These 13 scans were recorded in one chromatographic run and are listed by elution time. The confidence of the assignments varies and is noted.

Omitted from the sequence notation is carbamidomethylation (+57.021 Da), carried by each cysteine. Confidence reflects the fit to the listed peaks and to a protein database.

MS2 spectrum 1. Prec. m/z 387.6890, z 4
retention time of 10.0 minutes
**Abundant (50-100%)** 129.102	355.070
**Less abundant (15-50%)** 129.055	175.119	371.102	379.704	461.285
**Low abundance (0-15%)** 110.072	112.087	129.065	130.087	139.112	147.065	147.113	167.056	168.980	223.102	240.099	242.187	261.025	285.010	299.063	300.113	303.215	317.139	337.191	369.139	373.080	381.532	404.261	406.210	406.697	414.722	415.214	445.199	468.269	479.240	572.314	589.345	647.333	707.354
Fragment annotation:
mz,ion
175.12,y1
303.22,y2
404.26,y3
461.29,y4
589.35,y5
317.14,b2
445.20,b3
223.10,b3^2
572.31,y5-NH3
414.72,y7-H2O^2
415.21,y7-NH3^2
479.24,y8-H2O^2
300.11,b2-NH3
112.09,Imm-R-NH3
Likeliest peptide: CRQQEQEQGTKR [confident, 99%]
PTMs: only the fixed ones | Calculated mass: 1546.7270 Da | Protein match: IP13321p (Dmel\CG15784, Q9W4C1)

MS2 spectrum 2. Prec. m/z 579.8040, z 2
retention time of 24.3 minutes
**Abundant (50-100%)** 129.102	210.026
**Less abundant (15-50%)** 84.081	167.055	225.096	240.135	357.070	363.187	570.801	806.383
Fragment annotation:
mz,ion
363.19,y3
806.38,y7
240.14,b2
129.10,y1-H2O
570.80,prec-H2O^2
84.08,Imm-K-NH3
Likeliest peptide: (pyro)-QKLDAEKSEK [probable, 90%]
PTMs: cyclisation to pyroglutamate on the N-terminus | Calculated mass: 1157.5928 Da | Protein match: Aluminum tubes, isoform G (alt, Q960Y8)

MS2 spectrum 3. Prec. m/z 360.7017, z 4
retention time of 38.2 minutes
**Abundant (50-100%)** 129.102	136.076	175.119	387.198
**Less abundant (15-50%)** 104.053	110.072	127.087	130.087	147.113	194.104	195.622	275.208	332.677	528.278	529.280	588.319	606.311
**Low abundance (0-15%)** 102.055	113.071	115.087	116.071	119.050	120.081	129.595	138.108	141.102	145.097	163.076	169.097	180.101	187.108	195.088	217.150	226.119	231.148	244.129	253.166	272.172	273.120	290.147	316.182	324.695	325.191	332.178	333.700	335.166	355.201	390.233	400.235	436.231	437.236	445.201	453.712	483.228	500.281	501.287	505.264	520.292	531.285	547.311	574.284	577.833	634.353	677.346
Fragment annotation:
mz,ion
147.11,y1
275.21,y2
138.11,y2^2
390.23,y3
195.62,y3^2
505.26,y4
606.31,y5
677.35,y6
333.70,b6^2
129.10,y1-H2O
130.09,y1-NH3
129.60,y2-NH3^2
187.11,y3-NH3^2
244.13,y4-H2O^2
231.15,b4-NH3^2
324.70,b6-H2O^2
325.19,b6-NH3^2
110.07,Imm-H
Likeliest peptide: KIVHSTPATDDKK [confident, 99%]
PTMs: none | Calculated mass: 1438.7780 Da | Protein match: Transcription factor BTF3 (bic, Q9U9Q7)

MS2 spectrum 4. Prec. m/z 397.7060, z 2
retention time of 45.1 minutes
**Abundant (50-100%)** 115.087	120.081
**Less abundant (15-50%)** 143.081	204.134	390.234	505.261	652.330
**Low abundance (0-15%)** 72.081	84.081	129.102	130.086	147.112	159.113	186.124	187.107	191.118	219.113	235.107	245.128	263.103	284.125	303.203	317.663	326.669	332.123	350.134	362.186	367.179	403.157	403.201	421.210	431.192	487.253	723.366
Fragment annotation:
mz,ion
147.11,y1
204.13,y2
303.20,y3
390.23,y4
505.26,y5
652.33,y6
326.67,y6^2
723.37,y7
362.19,y7^2
143.08,b2
129.10,y1-H2O
130.09,y1-NH3
186.12,y2-H2O
187.11,y2-NH3
487.25,y5-H2O
317.66,y6-H2O^2
115.09,a2
191.12,int AF-CO
219.11,int AF
235.11,int FD-CO
263.10,int FD
332.12,int FDS-H2O
350.13,int FDS
72.08,Imm-V
84.08,Imm-K-NH3
120.08,Imm-F
Likeliest peptide: AAFDSVGK [confident, 99%]
PTMs: none | Calculated mass: 793.3970 Da | Protein match: Myosin regulatory light chain 2 (Mlc2, P18432)

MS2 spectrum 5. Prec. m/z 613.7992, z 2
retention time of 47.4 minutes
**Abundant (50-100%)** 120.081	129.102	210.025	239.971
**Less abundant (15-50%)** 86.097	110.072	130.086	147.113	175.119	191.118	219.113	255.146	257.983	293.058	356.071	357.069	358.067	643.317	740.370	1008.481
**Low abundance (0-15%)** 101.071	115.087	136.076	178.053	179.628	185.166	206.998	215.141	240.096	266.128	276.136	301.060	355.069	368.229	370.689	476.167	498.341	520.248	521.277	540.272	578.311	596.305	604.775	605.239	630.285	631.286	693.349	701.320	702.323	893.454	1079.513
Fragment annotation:
mz,ion
147.11,y1
578.31,y5
693.35,y6
893.45,y8
1008.48,y9
1079.51,y10
540.27,y10^2
219.11,b2
129.10,y1-H2O
130.09,y1-NH3
191.12,a2
86.10,Imm-L/I
120.08,Imm-F
Likeliest peptide: FADSLDDSTKK [confident, 99%]
PTMs: none | Calculated mass: 1225.5826 Da | Protein match: Mesencephalic astrocyte-derived neurotrophic factor homolog (Manf, Q9XZ63)

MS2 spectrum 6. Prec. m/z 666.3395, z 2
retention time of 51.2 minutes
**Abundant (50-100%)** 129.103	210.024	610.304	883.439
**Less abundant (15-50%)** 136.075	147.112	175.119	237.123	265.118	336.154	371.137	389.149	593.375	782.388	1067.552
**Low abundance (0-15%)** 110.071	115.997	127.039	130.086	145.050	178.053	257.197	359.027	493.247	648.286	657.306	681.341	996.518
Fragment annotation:
mz,ion
175.12,y1
610.30,y6
681.34,y7
782.39,y8
883.44,y9
996.52,y10
1067.55,y11
265.12,b2
336.15,b3
237.12,a2
110.07,Imm-H
136.08,Imm-Y
Likeliest peptide: TYALTTAPSGHGR [confident, 99%]
PTMs: none | Calculated mass: 1330.6630 Da | Protein match: LD42159p (ReepA, Q8SX60)

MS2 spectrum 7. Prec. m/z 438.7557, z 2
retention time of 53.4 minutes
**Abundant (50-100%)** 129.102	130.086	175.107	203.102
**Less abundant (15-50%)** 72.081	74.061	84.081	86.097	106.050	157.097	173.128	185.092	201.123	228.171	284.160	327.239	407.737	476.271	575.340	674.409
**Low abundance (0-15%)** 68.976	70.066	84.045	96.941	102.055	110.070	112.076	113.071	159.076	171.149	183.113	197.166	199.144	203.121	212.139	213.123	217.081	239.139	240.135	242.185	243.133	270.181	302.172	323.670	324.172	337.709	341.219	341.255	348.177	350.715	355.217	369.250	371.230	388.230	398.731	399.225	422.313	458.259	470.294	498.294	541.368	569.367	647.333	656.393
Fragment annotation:
mz,ion
106.05,y1
348.18,y3
476.27,y4
575.34,y5
674.41,y6
337.71,y6^2
388.23,y7^2
203.10,b2
302.17,b3
217.08,y2-H2O
458.26,y4-H2O
656.39,y6-H2O
185.09,b2-H2O
284.16,b3-H2O
74.06,a1
175.11,a2
171.15,int VV-CO
173.13,int TV-CO
183.11,int TV-H2O
199.14,int VV
201.12,int TV
228.17,int VK
242.19,int KL
243.13,int LE
327.24,int VVK
341.26,int VKL
371.23,int KLE
470.29,int VKLE
72.08,Imm-V
84.05,Imm-E-H2O
84.08,Imm-K-NH3
86.10,Imm-L/I
102.06,Imm-E
Likeliest peptide: TTVVKLES [confident, 99%]
PTMs: none | Calculated mass: 875.4964 Da | Protein match: Large ribosomal subunit protein uL6 (RpL9, P50882)

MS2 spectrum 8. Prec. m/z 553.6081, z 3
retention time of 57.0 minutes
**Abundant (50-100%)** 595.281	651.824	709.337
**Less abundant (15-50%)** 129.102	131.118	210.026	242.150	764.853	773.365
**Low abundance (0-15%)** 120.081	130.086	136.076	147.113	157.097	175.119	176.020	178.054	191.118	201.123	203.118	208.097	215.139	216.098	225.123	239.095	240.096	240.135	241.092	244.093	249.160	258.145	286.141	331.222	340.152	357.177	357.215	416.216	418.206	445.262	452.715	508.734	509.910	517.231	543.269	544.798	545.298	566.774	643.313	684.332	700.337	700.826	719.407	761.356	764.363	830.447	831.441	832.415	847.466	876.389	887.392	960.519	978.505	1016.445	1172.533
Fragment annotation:
mz,ion
175.12,y1
331.22,y2
445.26,y3
452.72,y7^2
517.23,y8^2
566.77,y9^2
595.28,y10^2
651.82,y11^2
709.34,y12^2
773.37,y13^2
242.15,b2
357.18,b3
543.27,y4-NH3
887.39,y7-NH3
1016.45,y8-NH3
1172.53,y10-NH3
643.31,y11-NH3^2
700.34,y12-H2O^2
700.83,y12-NH3^2
764.36,y13-H2O^2
764.85,y13-NH3^2
225.12,b2-NH3
340.15,b3-NH3
129.10,int GV-CO
157.10,int GV
216.10,int NT
244.09,int QD
286.14,int DIG
Likeliest peptide: LQDIGVENTEDNRR [confident, 99%]
PTMs: none | Calculated mass: 1657.8020 Da

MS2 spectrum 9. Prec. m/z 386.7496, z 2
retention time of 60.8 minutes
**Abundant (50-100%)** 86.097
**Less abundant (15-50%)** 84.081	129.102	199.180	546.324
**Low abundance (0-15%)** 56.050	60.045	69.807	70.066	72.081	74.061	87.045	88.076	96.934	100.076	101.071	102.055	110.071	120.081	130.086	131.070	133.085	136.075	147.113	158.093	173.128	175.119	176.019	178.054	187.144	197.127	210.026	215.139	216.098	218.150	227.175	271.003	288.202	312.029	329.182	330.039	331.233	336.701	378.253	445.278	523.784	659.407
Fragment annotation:
mz,ion
147.11,y1
218.15,y2
331.23,y3
445.28,y4
546.32,y5
659.41,y6
227.18,b2
129.10,y1-H2O
130.09,y1-NH3
199.18,a2
187.14,int LT-CO
197.13,int LT-H2O
215.14,int LT
216.10,int TN
329.18,int LTN
74.06,Imm-T
84.08,Imm-K-NH3
86.10,Imm-L/I
Likeliest peptide: LLTNLAK [possible, 45%] or LLTNIAK [possible, 45%]

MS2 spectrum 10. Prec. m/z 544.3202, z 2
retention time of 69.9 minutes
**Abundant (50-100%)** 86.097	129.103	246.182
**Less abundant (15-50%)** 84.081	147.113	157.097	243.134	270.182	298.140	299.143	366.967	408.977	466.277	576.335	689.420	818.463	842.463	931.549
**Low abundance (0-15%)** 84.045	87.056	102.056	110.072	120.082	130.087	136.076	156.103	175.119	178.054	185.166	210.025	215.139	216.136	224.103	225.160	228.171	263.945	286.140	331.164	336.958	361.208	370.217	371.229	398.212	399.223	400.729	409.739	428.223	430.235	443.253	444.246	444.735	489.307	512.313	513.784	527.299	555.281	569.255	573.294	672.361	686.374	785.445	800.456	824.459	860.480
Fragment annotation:
mz,ion
147.11,y1
246.18,y2
361.21,y3
489.31,y4
576.34,y5
689.42,y6
818.46,y7
409.74,y7^2
931.55,y8
466.28,y8^2
157.10,b2
270.18,b3
399.22,b4
512.31,b5
842.46,b8
130.09,y1-NH3
228.17,y2-H2O
800.46,y7-H2O
400.73,y7-H2O^2
824.46,b8-H2O
129.10,a2
371.23,a4
215.14,int LE-CO
216.14,int SK
243.13,int LE
331.16,int SKD
443.25,int LEIS
444.25,int ISKD
84.05,Imm-E-H2O
84.08,Imm-K-NH3
86.10,Imm-L/I
102.06,Imm-E
Likeliest peptide: GVLEISKDVK [confident, 99%]
PTMs: none | Calculated mass: 1086.6285 Da

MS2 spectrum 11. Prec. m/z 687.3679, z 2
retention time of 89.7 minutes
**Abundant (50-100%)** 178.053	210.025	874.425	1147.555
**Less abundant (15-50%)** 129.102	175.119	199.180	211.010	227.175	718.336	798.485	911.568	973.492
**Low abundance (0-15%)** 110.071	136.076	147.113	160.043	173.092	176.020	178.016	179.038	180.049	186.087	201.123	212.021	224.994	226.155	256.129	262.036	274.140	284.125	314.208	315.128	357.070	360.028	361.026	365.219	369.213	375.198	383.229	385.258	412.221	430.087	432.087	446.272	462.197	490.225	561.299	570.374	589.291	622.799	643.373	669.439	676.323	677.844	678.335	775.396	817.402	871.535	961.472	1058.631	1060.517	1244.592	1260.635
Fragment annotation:
mz,ion
175.12,y1
375.20,y3
490.23,y4
589.29,y5
718.34,y6
817.40,y7
874.43,y8
973.49,y9
1060.52,y10
1147.56,y11
1260.64,y12
227.18,b2
314.21,b3
383.23,b4-H2O
199.18,a2
256.13,int SSV-H2O
274.14,int SSV
Likeliest peptide: ILSSVGVEVDAER [confident, 99%]
PTMs: none | Calculated mass: 1372.7198 Da
Likely co-fragmented peptide: ANEFIEVGKPLR (2+), giving b2 186.09, b3 315.13, y3 385.26, b4 462.20, y5 570.37, y6 669.44, y7 798.49, y8 911.57, y9 1058.63

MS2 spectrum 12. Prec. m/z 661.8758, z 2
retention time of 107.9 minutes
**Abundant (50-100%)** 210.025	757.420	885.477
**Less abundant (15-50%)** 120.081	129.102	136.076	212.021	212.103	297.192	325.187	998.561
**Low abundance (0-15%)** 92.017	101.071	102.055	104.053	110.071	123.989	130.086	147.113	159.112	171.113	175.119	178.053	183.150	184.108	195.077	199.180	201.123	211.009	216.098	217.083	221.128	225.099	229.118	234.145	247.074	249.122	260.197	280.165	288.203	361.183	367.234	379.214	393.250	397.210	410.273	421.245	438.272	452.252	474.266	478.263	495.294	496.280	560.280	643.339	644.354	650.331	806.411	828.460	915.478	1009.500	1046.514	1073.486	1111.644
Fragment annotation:
mz,ion
147.11,y1
885.48,y8
998.56,y9
1111.64,y10
212.10,b2
325.19,b3
438.27,b4
129.10,y1-H2O
130.09,y1-NH3
195.08,b2-NH3
421.25,b4-NH3
184.11,a2
297.19,a3
410.27,a4
171.11,int VA
216.10,int QS
101.07,Imm-Q
Likeliest peptide: NPLLVAQQQSPK [probable, 90%]
PTMs: none | Calculated mass: 1321.7354 Da | Protein match: Daxx-like protein (Daxx, Q9VMD0)

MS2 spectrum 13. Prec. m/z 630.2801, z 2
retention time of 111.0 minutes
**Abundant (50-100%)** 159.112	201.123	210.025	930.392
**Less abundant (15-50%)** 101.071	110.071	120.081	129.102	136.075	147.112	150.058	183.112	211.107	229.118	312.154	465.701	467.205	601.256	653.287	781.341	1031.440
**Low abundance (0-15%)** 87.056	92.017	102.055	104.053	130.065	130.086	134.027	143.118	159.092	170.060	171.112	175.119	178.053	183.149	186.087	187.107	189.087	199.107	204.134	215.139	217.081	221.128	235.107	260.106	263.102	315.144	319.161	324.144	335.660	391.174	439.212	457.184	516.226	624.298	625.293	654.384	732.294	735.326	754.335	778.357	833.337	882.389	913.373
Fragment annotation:
mz,ion
150.06,y1
601.26,y4
732.29,y5
833.34,y6
930.39,y7
465.70,y7^2
1031.44,y8
516.23,y8^2
229.12,b2
260.11,y2-H2O
913.37,y7-NH3
457.18,y7-NH3^2
211.11,b2-H2O
312.15,b3-H2O
778.36,b7-H2O
102.06,a1
201.12,a2
467.21,int PTMH
653.29,int PTMHW
781.34,int PTMHWQ
101.07,Imm-Q
104.05,Imm-M
110.07,Imm-H
159.09,Imm-W
Likeliest peptide: EVTPTMHWQM [confident, 99%]
PTMs: none | Calculated mass: 1258.5475 Da | Protein match: Fat body protein 2 (Fbp2, P54398)

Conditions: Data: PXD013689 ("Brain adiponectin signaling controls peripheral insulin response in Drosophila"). The sample was taken from Drosophila melanogaster. Co-immunoprecipitation mass spectrometry was used to find endogenous interactors of the Drosophila adiponectin receptor (AdipoR). Myc-tagged AdipoR was pulled down with anti-Myc beads from larvae that express it ubiquitously. Wild-type larvae and larvae expressing an unrelated Myc-tagged seven-pass membrane protein (Smo-myc) served as negative controls, and co-expression with human adiponectin served as a positive control, each in triplicate. Experimental condition: material: whole larvae lysate; extract: anti-Myc immunoprecipitation. Digestion was done with trypsin. Data acquired on Q Exactive.